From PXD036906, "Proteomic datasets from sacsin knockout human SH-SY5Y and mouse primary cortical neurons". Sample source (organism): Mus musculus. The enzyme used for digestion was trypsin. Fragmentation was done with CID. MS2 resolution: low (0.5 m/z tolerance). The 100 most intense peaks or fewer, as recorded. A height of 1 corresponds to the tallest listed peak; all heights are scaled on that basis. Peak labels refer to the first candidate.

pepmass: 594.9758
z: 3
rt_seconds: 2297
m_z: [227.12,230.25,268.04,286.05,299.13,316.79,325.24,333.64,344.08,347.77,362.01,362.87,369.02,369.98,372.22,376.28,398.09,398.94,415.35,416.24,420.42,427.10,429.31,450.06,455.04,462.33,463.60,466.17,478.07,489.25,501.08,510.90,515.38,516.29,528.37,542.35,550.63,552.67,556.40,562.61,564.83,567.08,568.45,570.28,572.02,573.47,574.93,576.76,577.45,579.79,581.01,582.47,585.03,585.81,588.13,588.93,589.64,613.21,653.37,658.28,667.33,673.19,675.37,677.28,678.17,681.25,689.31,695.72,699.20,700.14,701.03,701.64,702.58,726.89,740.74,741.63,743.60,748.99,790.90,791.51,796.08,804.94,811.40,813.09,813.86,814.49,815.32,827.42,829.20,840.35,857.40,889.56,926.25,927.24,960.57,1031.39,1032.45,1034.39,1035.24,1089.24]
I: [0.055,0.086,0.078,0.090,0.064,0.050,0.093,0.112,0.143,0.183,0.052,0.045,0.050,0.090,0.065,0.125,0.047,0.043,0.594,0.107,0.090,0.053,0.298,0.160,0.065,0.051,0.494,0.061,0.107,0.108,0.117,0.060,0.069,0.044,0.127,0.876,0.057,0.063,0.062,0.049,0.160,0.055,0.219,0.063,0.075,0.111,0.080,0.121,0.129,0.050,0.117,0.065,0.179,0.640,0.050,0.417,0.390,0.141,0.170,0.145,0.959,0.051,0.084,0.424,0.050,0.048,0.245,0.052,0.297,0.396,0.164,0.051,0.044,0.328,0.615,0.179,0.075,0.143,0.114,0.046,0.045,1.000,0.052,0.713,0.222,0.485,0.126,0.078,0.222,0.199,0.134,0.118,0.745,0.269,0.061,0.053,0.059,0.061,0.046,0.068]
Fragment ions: y3 450.06, y4 613.21, y5 700.14, y6 829.20, y6++ 415.35, y7 926.25, y7++ 463.60, y8 1089.24, y11++ 699.20, b4++ 347.77, b5 857.40, b5++ 429.31, b6++ 478.07, b7++ 542.35, b8++ 585.81, b9++ 667.33, b10++ 740.74, b11++ 804.94, y2-NH3 286.05, b2-NH3 466.17, b4-NH3 677.28, b5-NH3 840.35, b8-H2O++ 576.76, b9-H2O++ 658.28, precursor-H2O+++ 588.93, b4-NH3 isotope 678.17, y5 isotope 701.03, y7 isotope 927.24
Peptide matches:
  [TMT6plex]-RPPNYPESYFQR [99%]
Molecular formula: C79[13C]4H120N21[15N]O22
Calculated mass: 1781.9052 Da
Precursor mass error: +0.2 ppm
Explained intensity: 56%
Source protein: WASH complex subunit 5 (Washc5, Q8C2E7)
Protein positions: 203-214
Protein's organism: Mus musculus
Residues the ladder does not order: P2-N4